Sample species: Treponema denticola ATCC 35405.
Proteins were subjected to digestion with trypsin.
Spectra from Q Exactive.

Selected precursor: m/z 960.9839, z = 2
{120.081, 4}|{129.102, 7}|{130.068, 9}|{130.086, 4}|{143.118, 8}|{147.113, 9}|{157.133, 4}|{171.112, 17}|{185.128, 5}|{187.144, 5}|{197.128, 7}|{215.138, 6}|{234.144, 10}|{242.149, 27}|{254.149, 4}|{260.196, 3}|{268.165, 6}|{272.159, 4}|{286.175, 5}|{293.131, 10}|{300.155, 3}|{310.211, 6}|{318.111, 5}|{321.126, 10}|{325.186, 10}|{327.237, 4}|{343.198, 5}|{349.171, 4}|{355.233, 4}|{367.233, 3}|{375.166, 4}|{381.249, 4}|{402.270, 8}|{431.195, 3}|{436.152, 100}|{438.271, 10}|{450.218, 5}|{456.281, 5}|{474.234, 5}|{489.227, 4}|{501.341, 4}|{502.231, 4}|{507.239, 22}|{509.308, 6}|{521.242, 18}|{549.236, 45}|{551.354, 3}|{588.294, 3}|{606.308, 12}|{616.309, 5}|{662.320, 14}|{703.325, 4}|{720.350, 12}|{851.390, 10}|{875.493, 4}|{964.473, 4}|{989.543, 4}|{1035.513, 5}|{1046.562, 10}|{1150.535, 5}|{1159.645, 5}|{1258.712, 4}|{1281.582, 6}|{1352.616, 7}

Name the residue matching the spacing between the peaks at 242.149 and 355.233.
The distance between the peaks is 113.084, which fits the residue mass of leucine or isoleucine (L/I), 113.084.

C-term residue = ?
Lysine (K).

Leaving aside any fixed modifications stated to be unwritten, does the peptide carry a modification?
None to report.

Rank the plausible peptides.
- GLALTLAMDALMNVGTDSK: fairly high, 90%

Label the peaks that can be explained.
242.149 b3+, 507.239 y5+, 171.112 b2+, 606.308 y6+, 720.350 y7+, 438.271 b5-H2O+, 851.390 y8+, 234.144 y2+, 147.113 y1+, 143.118 a2+, 129.102 y1-H2O+, 1352.616 y13+, 268.165 internal ALT-H2O, 1281.582 y12+, 286.175 internal ALT, 1035.513 y10+, 1150.535 y11+, 450.218 y4+, 318.111 internal AMD, 456.281 b5+, 130.086 y1-NH3+, 489.227 y5-H2O+, 964.473 y9+, 349.171 y3+, 703.325 y7-NH3+, 355.233 b4+, 327.237 a4+, 551.354 b6-H2O+, 431.195 internal LAMD, 588.294 y6-H2O+, 300.155 internal DAL

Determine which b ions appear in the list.
b2, b3, b4 and b5.

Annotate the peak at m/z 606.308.
m/z 606.308, ion y6+, the last 6 residues (VGTDSK), charge 1+.

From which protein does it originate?
Major outer sheath protein (TDE_0405, F7IWF6), residues 339 to 357.

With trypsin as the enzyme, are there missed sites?
Missed cleavages: none.